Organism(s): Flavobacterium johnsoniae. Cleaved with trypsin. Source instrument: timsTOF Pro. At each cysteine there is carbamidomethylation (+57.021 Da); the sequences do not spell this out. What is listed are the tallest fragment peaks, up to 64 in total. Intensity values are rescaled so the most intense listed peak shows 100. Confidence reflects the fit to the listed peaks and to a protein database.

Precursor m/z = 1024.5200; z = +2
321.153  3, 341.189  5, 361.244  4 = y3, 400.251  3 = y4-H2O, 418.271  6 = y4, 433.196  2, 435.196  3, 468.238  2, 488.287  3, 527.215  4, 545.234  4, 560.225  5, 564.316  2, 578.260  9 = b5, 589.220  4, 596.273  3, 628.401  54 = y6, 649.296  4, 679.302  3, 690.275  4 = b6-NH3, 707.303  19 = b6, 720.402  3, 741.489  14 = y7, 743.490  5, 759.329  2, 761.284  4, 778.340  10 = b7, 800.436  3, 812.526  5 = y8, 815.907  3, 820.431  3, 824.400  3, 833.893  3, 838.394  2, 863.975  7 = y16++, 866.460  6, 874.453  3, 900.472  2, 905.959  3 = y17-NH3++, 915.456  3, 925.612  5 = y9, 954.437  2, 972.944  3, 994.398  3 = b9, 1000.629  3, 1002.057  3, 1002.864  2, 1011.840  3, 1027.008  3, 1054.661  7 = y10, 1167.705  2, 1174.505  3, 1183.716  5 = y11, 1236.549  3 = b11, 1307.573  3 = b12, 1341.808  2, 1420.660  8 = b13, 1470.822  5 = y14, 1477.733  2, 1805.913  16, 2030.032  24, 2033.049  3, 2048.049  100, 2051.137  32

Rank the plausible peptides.
GYTQQEASEELALPLGTIK
Est. probability: 90%
Alternatives: none